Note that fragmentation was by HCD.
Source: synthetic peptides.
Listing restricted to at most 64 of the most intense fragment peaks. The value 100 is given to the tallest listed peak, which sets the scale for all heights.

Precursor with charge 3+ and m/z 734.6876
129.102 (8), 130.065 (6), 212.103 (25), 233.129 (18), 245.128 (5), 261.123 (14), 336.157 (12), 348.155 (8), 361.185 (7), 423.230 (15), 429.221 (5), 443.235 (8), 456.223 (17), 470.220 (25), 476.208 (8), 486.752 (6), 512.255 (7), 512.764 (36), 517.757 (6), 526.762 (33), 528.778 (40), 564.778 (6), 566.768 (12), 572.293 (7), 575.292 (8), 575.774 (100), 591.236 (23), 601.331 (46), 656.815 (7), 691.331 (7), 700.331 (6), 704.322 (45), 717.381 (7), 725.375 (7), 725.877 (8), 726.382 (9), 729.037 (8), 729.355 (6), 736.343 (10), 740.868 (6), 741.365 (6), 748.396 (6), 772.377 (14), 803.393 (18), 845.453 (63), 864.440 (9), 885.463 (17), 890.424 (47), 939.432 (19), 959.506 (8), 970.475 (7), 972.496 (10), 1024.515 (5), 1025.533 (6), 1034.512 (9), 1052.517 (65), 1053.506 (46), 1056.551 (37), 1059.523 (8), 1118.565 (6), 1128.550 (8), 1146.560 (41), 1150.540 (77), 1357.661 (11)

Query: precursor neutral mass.
2201.041 Da. Working: subtract the proton mass 1.00728 from the m/z, then multiply by 3.

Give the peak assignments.
  361.19 y(3) +EGR
  476.21 y(4) +D
  591.24 y(5) +D
  704.32 y(6) +L
  803.39 y(7) +V
  890.42 y(8) +S
  1150.54 y(10) +PY
  575.77 y(10) 2+
  939.43 b(8)
  470.22 b(8) 2+
  1052.52 b(9) +I
  526.76 b(9) 2+
  575.29 b(10) 2+ +P
  656.82 b(11) 2+ +Y
  700.33 b(12) 2+ +S
  1034.51 b(9)-H2O
  517.76 b(9)-H2O 2+
  566.77 b(10)-NH3 2+
  691.33 b(12)-H2O 2+
  740.87 b(13)-H2O 2+
  741.37 b(13)-NH3 2+
  1024.52 a(9)
  233.13 PY-CO internal
  261.12 PY internal
  348.16 PYS internal
  512.26 DWIP internal
  736.34 PHSDWI internal

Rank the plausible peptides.
TSKPHSDWIPYSVLDDEGR, secure

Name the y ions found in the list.
y3, y4, y5, y6, y7, y8 and y10.